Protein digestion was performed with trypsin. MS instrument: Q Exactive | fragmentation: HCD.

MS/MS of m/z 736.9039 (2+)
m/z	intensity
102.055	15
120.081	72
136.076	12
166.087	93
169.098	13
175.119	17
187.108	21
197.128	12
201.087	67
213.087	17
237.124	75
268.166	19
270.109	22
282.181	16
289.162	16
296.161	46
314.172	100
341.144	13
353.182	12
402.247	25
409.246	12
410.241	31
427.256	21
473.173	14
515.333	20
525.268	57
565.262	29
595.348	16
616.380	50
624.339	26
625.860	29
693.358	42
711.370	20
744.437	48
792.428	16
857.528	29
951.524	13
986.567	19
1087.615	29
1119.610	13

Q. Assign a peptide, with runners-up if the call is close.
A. EALLPALQDVSVAF (confidence 0.99)

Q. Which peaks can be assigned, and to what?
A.
- 102.055: a1
- 120.081: F immonium
- 166.087: y1
- 169.098: internal PA
- 187.108: internal VS
- 201.087: b2
- 237.124: y2
- 282.181: internal LPA
- 296.161: b3-H2O
- 314.172: b3
- 409.246: b4-H2O
- 410.241: internal PALQ
- 427.256: b4
- 525.268: internal PALQD
- 595.348: b6
- 624.339: internal PALQDV
- 951.524: b9
- 1119.610: b11-H2O

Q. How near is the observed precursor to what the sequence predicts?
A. The calculated value is m/z 736.9034, and the resulting error is +0.7 ppm.

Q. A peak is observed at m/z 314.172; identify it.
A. At m/z 314.172: b3, corresponding to the first 3 residues (EAL), charge 1+.